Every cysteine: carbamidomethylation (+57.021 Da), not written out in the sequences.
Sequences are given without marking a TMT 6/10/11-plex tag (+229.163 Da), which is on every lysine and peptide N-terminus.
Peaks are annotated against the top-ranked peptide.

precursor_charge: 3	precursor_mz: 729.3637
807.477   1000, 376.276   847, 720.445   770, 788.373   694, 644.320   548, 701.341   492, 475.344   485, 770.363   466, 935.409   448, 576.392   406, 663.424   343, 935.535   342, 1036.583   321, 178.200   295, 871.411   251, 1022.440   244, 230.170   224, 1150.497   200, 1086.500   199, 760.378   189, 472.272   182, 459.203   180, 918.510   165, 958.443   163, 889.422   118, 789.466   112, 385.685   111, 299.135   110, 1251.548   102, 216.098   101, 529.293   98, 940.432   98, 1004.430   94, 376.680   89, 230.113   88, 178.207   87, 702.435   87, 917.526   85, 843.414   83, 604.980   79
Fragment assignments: 376.276 -> y1 +K, 475.344 -> y2 +V, 576.392 -> y3 +T, 663.424 -> y4 +S, 720.445 -> y5 +G, 807.477 -> y6 +S, 935.535 -> y7 +Q, 1036.583 -> y8 +T, 472.272 -> b3 +GAN, 529.293 -> b4 +G, 644.320 -> b5 +D, 701.341 -> b6 +G, 788.373 -> b7 +S, 935.409 -> b8 +M[Oxidation], 1022.440 -> b9 +S, 1150.497 -> b10 +Q, 1251.548 -> b11 +T, 702.435 -> y5-H2O, 789.466 -> y6-H2O, 917.526 -> y7-H2O, 918.510 -> y7-NH3, 770.363 -> b7-H2O, 871.411 -> b8-CH4SO, 958.443 -> b9-CH4SO, 1004.430 -> b9-H2O, 1086.500 -> b10-CH4SO, 760.378 -> a7, 216.098 -> int(SQ), 230.113 -> int(QT), 230.170 -> intact tag
Interpretation: GANGDGSM[Oxidation]SQTQSGSTVK
Certainty: near certain
Mods: oxidation on M8
Formula: C81[13C]8H150N24[15N]2O35S
Matched intensity: 89%
Cleavages seen: 15 of 17
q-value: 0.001
Protein match: Protease 1 (P15636)
Measured neutral mass: 2185.069 Da
Specificity: one end was not made by the enzyme
Residues the ladder does not order: G1-N3

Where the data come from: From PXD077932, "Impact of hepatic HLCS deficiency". Sampled organism(s): Mus musculus. The sample: run type: fraction series; material: liver; genotype: Hlcs floxed; time: 24 h fasted; tmt mix: eGFP-injected control and iCre-injected Hlcs liver knockout; fraction: 19. The digest was prepared with trypsin. The spectra come from Orbitrap Fusion Lumos, and fragmentation was by HCD.